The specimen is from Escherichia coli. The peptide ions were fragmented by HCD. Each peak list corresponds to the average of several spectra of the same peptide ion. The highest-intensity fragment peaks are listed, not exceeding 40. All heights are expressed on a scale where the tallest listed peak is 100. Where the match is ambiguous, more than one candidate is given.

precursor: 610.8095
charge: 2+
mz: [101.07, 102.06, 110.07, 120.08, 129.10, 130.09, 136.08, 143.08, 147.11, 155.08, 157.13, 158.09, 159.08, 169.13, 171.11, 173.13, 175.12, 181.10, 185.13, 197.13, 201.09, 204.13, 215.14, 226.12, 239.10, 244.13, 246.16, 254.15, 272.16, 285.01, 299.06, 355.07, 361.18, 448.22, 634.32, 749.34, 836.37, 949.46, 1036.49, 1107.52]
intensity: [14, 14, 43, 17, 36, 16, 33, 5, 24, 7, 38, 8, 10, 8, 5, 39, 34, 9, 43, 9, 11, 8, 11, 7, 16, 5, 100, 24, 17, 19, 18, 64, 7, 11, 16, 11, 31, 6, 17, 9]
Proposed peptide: IASLSDSVSN(+0.98)AR (firm)
Modified residues: deamidation on N10 | Elemental formula: C49H85N15O21 | Calculated monoisotopic mass: 1219.6044 Da | Backbone bonds with an ion: 10 of 11 | Order not shown by the fragments: S7-V8
Annotated peaks:
157.13  a2
158.09  y1-NH3
159.08  int AS
175.12  y1
185.13  b2
246.16  y2
254.15  b3-H2O
272.16  b3
361.18  y3
448.22  y4
634.32  y6
749.34  y7
836.37  y8
949.46  y9
1036.49  y10
1107.52  y11